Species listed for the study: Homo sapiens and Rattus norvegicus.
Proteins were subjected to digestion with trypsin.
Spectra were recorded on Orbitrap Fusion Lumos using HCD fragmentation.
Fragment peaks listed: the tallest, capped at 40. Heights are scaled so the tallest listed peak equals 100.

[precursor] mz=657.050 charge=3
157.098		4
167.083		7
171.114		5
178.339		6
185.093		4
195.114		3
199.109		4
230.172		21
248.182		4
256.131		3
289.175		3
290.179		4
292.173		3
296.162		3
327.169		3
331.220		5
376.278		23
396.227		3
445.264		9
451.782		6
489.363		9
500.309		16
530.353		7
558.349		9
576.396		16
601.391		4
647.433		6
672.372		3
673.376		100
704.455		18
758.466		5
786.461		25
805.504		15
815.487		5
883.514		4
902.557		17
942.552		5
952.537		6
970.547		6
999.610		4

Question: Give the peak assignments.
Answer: y1 +K[TMT6plex] (376.278) | y2 +L (489.363) | y3 +S (576.396) | y4 +A (647.433) | y5 +G (704.455) | y6 +T (805.504) | y7 +P (902.557) | y7(2+) (451.782) | y8 +P (999.610) | y8(2+) (500.309) | b1 +[TMT6plex]-T (331.220) | b3 +GG (445.264) | b4 +L (558.349) | b5 +D (673.376) | b6 +L (786.461) | b7 +P (883.514) | b8 +S (970.547) | b8-18 (952.537) | a4 (530.353) | a6 (758.466) | a8 (942.552) | int PS-28 (157.098) | int PS-18 (167.083) | int GL (171.114) | int PS (185.093) | int PP (195.114) | int PT (199.109) | int PTG (256.131) | int PPT (296.162) | int PTGA (327.169) | cleaved tag (230.172)

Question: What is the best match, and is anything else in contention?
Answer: [TMT6plex]-TGGLDLPSPPTGASLK[TMT6plex] (confidence 99%)

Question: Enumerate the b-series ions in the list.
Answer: b1, b3, b4, b5, b6, b7 and b8.

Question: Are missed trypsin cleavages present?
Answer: No missed sites.

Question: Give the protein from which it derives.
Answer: Procollagen C-endopeptidase enhancer 1 (PCOLCE, Q15113, Homo sapiens), residues 366 to 381.